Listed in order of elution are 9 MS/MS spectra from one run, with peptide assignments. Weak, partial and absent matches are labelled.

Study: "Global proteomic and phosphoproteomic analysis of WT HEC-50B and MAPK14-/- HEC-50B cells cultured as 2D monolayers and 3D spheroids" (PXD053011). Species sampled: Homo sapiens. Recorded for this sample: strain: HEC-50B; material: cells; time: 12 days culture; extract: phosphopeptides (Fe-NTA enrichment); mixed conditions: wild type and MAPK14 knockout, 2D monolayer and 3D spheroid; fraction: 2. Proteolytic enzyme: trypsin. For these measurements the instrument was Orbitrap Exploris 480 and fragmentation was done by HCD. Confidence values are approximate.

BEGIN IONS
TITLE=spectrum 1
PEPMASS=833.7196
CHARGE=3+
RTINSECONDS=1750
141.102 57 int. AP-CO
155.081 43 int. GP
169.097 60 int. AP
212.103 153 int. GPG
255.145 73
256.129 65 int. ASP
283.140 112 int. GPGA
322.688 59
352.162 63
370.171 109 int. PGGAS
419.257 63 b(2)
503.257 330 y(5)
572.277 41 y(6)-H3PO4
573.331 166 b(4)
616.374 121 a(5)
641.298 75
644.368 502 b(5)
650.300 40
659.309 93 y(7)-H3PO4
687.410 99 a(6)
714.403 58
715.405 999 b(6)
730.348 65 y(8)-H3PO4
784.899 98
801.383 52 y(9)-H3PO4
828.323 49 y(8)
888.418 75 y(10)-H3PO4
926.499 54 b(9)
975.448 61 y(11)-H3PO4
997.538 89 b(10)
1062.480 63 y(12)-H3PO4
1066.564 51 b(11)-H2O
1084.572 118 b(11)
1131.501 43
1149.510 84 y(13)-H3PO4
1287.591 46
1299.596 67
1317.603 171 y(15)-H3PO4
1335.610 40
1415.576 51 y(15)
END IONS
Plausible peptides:
#1 (+304.21)-GGPGAAPGGASPASSSSAASS(+79.97)PSSGR (very strong, 98%)
Backbone bonds with an ion: 9 of 25 | From protein: Krueppel-like factor 16 (KLF16, Q9BXK1) | Stretches of unproven order: G1-G2, P3-G4, P7-G9, P12-A18, A19-S21, P22-R26

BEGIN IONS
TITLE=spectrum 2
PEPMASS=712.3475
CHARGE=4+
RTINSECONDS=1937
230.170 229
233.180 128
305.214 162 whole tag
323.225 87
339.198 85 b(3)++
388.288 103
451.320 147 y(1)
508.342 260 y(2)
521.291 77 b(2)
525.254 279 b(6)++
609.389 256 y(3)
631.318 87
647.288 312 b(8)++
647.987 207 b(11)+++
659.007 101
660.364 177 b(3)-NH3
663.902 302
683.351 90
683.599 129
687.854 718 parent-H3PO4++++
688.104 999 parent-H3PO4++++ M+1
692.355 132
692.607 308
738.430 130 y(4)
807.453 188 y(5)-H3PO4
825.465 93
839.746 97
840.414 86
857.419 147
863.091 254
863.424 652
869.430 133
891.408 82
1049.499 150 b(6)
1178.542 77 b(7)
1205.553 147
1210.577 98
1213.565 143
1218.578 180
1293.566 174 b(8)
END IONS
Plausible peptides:
#1 (+304.21)-SERPC(+57.02)DEDK(+304.21)TDS(+79.97)ETGK(+304.21) (weak, 55%)
#2 (+304.21)-SERPC(+57.02)DEDK(+304.21)T(+79.97)DSETGK(+304.21) (weak, 45%)
The peaks do not settle the modification site.
From protein: Zinc finger protein 280C (ZNF280C, Q8ND82)

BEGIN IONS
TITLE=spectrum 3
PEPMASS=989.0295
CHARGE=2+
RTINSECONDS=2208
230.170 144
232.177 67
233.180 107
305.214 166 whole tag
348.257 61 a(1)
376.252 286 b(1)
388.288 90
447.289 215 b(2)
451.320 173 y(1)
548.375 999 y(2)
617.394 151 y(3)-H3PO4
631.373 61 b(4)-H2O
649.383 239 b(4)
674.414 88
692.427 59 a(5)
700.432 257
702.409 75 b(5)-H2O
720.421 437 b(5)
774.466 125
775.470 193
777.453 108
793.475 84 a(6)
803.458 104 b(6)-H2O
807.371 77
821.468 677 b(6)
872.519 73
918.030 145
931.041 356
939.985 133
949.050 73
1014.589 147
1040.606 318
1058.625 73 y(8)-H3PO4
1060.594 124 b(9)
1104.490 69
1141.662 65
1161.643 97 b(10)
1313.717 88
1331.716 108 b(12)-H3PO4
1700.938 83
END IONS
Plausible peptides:
#1 (+304.21)-AATTATPAATTS(+79.97)PK(+304.21) (very strong, 98%)
Backbone bonds with an ion: 9 of 13 | From protein: Ras-responsive element-binding protein 1 (RREB1, Q92766) | Stretches of unproven order: P7-A9, T11-S12

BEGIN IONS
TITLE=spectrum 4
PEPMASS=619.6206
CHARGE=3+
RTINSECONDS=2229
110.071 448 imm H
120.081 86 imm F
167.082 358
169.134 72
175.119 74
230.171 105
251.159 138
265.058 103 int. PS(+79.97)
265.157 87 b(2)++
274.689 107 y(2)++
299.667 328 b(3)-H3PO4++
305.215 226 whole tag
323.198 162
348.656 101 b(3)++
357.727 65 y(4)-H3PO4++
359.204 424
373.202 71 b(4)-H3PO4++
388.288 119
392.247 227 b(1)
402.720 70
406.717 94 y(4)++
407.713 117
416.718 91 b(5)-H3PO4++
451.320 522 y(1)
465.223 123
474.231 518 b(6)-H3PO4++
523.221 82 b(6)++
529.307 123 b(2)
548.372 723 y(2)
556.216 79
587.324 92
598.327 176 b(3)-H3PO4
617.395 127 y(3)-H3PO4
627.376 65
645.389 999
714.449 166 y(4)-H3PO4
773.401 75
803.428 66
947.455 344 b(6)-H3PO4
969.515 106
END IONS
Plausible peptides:
#1 (+304.21)-SHS(+79.97)FSDPS(+79.97)PK(+304.21) (very strong, 99%)
Backbone bonds with an ion: 6 of 9 | Stretches of unproven order: F4-D6, P7-S8

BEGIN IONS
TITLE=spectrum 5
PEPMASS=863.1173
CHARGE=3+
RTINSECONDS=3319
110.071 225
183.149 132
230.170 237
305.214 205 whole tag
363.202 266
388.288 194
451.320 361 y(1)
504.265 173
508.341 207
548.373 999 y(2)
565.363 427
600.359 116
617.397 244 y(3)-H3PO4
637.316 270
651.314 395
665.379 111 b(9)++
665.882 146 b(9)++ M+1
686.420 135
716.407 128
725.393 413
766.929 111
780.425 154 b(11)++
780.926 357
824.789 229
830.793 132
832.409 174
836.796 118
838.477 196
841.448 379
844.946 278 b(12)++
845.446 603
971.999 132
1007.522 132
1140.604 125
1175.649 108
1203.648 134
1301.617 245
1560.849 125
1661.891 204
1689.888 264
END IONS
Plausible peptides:
#1 (+304.21)-SERPPTILMTEEPSS(+79.97)PK(+304.21) (moderate, 80%)
#2 (+304.21)-SERPPTILMTEEPS(+79.97)SPK(+304.21) (very weak, 10%)
The peaks do not settle the modification site.
From protein: F-actin-uncapping protein LRRC16A (CARMIL1, Q5VZK9)

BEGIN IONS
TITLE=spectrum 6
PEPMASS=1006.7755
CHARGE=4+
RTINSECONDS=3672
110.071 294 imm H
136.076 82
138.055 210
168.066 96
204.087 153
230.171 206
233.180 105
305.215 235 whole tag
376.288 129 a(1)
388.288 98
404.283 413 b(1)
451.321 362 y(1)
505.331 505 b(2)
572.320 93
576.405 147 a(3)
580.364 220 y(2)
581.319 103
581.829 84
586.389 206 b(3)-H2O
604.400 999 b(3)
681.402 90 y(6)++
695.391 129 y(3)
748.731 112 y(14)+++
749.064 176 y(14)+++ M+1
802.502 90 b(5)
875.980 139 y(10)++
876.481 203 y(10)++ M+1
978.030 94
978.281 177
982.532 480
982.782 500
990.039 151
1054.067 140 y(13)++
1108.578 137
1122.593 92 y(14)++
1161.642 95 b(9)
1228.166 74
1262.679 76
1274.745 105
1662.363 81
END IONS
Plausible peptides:
#1 (+304.21)-VTVPTSGNTIES(+79.97)PLHENISNSTSFK(+304.21)DEK(+304.21) (moderate, 70%)
#2 (+304.21)-VTVPTS(+79.97)GNTIESPLHENISNSTSFK(+304.21)DEK(+304.21) (very weak, 15%)
#3 another sequence or form (very weak, 15%)
The peaks do not settle the modification site.
From protein: Angiogenic factor with G patch and FHA domains 1 (AGGF1, Q8N302)

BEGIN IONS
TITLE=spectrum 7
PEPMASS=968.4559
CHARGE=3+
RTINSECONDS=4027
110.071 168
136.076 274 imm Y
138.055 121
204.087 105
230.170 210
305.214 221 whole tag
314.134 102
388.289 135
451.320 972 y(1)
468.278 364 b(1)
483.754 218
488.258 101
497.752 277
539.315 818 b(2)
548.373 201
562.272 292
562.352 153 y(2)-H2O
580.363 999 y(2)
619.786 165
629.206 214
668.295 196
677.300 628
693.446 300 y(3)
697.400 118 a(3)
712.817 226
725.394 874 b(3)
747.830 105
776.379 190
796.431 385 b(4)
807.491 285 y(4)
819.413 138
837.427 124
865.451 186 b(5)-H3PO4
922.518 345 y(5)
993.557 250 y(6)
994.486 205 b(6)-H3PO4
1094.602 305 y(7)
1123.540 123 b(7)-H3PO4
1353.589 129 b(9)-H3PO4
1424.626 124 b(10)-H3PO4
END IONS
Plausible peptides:
#1 (+304.21)-YAWAS(+79.97)EEDDASSLTADNLEK(+304.21) (very strong, 99%)
Backbone bonds with an ion: 11 of 19 | From protein: Isoform 2 of Centrosomal protein of 131 kDa (CEP131, Q9UPN4-2) | Stretches of unproven order: S5-L13

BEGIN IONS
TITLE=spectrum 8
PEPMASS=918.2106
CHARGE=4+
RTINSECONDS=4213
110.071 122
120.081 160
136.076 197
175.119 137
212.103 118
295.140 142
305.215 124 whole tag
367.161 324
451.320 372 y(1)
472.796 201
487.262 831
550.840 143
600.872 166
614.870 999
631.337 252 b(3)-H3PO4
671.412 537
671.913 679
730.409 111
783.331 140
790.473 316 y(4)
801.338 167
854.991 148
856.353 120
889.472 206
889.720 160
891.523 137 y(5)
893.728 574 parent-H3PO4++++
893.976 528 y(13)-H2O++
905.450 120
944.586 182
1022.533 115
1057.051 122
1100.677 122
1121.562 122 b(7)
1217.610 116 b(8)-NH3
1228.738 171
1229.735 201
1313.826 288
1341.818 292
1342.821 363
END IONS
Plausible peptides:
#1 (+304.21)-ENT(+79.97)PPVVISADQMVNEDSQVQITPNQK(+304.21) (weak, 60%)
#2 another sequence or form (weak, 40%)

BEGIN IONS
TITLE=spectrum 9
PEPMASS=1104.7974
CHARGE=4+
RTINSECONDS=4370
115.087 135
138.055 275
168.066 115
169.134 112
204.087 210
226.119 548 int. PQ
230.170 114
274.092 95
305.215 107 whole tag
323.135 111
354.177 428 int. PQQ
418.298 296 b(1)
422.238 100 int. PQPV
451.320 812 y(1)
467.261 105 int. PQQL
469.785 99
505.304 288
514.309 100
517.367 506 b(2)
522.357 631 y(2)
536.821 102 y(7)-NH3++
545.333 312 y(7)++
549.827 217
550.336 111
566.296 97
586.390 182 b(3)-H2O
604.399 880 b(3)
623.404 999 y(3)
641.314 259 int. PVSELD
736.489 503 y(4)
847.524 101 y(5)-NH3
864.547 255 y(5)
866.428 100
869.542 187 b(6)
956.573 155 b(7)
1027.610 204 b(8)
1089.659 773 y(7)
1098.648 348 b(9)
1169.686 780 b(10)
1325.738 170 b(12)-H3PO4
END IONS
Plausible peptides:
#1 (+304.21)-LVSPPASAAASS(+79.97)PSSS(+79.97)PSPQPVSELDLSSEPQQLTAK(+304.21) (very weak, 15%)
#2 (+304.21)-LVSPPASAAASS(+79.97)PSSSPS(+79.97)PQPVSELDLSSEPQQLTAK(+304.21) (very weak, 15%)
#3 (+304.21)-LVSPPASAAASSPSSS(+79.97)PS(+79.97)PQPVSELDLSSEPQQLTAK(+304.21) (very weak, 10%)
#4 another sequence or form (weak, 60%)
The peaks do not settle the modification site.